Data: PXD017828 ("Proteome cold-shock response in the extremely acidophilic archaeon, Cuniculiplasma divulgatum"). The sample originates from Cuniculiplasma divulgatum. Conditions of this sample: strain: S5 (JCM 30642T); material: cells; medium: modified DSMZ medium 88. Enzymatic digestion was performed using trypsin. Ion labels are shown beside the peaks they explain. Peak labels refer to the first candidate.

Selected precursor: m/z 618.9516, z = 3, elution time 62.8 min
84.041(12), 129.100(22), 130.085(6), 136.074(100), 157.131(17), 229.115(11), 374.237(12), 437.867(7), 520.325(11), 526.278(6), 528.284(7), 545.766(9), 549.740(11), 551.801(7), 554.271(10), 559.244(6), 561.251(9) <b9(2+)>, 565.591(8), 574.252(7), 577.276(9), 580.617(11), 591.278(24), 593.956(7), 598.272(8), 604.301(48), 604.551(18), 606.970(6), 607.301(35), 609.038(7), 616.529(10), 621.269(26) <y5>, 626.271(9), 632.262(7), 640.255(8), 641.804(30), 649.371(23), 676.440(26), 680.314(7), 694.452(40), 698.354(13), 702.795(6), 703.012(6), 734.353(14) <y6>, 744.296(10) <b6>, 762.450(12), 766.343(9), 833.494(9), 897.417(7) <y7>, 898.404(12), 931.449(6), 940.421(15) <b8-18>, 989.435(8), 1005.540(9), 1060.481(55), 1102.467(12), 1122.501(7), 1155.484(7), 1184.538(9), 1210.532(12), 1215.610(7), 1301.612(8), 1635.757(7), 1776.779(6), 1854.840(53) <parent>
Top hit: SQEHFDITYLEEMGR
Estimated confidence: 0.80
Precursor neutral mass: 1853.833 Da